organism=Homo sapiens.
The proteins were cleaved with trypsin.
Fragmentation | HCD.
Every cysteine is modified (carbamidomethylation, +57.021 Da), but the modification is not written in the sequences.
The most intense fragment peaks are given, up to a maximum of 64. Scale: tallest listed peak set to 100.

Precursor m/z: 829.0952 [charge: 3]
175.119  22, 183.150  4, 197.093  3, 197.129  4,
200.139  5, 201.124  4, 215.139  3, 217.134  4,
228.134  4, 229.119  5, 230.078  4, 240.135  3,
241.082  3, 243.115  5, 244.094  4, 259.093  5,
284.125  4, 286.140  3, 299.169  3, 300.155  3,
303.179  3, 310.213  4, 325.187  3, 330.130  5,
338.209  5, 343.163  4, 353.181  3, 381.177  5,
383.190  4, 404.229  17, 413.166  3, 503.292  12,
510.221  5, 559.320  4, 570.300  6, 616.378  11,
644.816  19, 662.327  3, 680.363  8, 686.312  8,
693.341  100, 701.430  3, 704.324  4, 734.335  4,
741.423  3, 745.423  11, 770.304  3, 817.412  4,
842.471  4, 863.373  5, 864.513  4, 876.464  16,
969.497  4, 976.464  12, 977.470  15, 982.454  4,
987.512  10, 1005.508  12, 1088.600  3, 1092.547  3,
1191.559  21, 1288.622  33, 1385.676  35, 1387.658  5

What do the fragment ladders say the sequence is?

Since the precursor at m/z 829.0952 has charge 3+, its neutral mass is 2484.264 Da.

Reading the y ions from the C-terminus, with water plus a proton (19.018) as the start:
y1 175.119: +156.101 = R
y2 303.179: +128.060 = Q
y3 404.229: +101.050 = T
y4 503.292: +99.063 = V
y5 616.378: +113.086 = L/I
y6 745.423: +129.045 = E
y7 876.464: +131.041 = M
y8 1005.508: +129.044 = E
y10 1191.559: +186.051 = a gap that may be A + D, or E + G (this step gives no order)
y11 1288.622: +97.063 = P
y12 1385.676: +97.054 = P
The whole peptide (MH+) lies 1099.60 above the last y ion, matching a gap, left open

b ladder, starting at 1.007 for a proton, read from the N-terminus:
b2 259.093: +258.086 = maybe E + E
b3 330.130: +71.037 = A
b ion 704.324: +374.194 = a gap, left open
b ion 817.412: +113.088 = L/I
b ion 987.512: +170.100 = a gap that may be A + V, or G + L/I (this step gives no order)

The complement of y 1385.676 lies 113.09 from b 987.512: L/I

What the steps support is {258.086}A{374.194}L{170.100}LPP{186.051}EMELVTQR; they leave the rest open. Mass does not tell L from I, so L stands for either.

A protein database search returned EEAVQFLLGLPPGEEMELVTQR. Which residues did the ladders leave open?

Gap 258.086 -> EE (258.085)
Gap 374.194 -> VQF (374.195)
Gap 170.100 -> LG (170.106)
Gap 186.051 -> GE (186.064)
The whole peptide comes to 2484.257 Da, against 2484.264 measured.

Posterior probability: 0.99
Annotated peaks: 175.119 is y1, 303.179 is y2, 404.229 is y3, 503.292 is y4, 616.378 is y5, 745.423 is y6, 876.464 is y7, 1005.508 is y8, 1191.559 is y10, 1288.622 is y11, 644.816 is y11^2, 1385.676 is y12, 693.341 is y12^2, 259.093 is b2, 330.130 is b3, 704.324 is b6, 817.412 is b7, 987.512 is b9, 241.082 is b2-18, 686.312 is b6-18, 969.497 is b9-18, 200.139 is int. VQ-28, 201.124 is int. VT, 228.134 is int. VQ, 284.125 is int. PGE, 300.155 is int. EAV, 381.177 is int. PPGE, 413.166 is int. PGEE, 510.221 is int. PPGEE